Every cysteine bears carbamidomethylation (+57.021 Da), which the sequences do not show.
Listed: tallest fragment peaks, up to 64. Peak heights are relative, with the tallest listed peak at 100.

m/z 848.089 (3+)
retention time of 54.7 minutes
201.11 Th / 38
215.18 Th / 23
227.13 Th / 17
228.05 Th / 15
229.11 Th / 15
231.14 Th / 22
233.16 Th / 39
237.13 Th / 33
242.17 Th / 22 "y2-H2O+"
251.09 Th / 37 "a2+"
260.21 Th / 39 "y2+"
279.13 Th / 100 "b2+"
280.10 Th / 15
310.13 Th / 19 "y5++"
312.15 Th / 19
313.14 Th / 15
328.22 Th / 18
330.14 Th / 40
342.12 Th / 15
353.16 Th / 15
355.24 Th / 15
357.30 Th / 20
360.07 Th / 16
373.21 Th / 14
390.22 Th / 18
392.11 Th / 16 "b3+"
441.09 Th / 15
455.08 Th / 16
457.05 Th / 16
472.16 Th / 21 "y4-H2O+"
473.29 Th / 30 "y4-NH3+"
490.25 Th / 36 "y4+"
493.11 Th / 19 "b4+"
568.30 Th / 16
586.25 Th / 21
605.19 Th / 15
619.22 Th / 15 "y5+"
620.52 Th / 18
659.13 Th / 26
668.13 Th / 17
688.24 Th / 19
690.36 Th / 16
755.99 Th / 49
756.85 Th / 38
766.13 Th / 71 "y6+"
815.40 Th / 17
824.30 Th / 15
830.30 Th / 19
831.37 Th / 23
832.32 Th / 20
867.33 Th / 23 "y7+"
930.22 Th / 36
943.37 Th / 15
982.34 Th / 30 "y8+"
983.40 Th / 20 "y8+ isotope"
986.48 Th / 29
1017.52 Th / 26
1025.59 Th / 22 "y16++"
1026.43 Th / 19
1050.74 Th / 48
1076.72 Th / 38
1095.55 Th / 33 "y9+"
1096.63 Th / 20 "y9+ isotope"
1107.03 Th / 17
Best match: YDLTEEEK[Butyryl]QQILDTFETEIK (confidence 0.75)
Observed mass: 2541.245 Da

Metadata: Sample from Bacillus subtilis subsp. subtilis NCIB 3610 = ATCC 6051 = DSM 10. The enzyme used for digestion was trypsin. Spectra were acquired by HCD fragmentation. Fragment masses are of low resolution, good to about 0.5 m/z.